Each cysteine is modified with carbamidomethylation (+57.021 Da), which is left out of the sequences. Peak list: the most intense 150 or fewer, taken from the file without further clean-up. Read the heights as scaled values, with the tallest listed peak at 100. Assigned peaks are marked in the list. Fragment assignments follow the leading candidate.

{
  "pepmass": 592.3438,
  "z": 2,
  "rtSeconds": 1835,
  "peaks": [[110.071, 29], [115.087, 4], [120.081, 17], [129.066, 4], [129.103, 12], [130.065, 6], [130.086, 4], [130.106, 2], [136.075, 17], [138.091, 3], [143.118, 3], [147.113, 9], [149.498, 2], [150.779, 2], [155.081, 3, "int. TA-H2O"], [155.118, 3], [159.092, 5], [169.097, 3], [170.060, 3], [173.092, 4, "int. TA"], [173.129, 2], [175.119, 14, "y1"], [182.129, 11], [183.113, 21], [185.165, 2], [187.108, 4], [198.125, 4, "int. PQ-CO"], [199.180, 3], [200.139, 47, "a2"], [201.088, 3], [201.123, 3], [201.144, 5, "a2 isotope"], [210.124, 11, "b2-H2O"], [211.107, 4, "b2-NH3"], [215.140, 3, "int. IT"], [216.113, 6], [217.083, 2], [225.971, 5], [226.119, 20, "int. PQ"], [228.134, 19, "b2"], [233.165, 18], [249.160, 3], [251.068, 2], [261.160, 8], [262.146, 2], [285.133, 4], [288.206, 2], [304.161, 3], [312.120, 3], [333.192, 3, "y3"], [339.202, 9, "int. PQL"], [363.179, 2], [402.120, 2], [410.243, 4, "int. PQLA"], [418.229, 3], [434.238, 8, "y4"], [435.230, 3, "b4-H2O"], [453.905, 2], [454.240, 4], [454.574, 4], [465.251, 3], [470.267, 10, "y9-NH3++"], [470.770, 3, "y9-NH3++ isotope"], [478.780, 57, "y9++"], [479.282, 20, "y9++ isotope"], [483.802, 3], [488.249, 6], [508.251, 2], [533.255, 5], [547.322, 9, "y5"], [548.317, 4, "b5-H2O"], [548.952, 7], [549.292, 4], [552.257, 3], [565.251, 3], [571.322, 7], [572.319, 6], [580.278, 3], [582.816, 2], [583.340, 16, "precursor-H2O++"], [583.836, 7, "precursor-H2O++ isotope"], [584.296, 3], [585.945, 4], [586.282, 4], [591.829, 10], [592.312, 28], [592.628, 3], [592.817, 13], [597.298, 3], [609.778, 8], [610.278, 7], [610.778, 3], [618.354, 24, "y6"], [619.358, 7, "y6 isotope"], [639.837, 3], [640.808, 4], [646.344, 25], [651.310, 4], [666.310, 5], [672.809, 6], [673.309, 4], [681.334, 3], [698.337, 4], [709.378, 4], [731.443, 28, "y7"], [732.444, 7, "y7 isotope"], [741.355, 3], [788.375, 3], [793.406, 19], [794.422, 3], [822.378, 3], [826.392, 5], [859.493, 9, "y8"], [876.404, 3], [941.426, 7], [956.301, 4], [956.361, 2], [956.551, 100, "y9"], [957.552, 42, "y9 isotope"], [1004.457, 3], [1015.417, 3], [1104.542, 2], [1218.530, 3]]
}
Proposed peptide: QVPQLAITASR - confident
Molecular formula: C51H90N16O16
Calculated mass: 1182.6721 Da
Precursor mass error: +0.8 ppm
Bonds covered: 8 of 10
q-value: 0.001
Termini: one end was not made by the enzyme
Residues the ladder does not order: Q1-V2, A9-S10

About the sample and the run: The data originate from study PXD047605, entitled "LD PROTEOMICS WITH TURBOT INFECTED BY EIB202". Derived from Scophthalmus maximus. Conditions of this sample: material: liver lipid droplets; time: 48 hours post-injection; treatment: PBS injection (control). Digestion protease: trypsin. The instrument in this experiment was Q Exactive HF; ions were fragmented by HCD.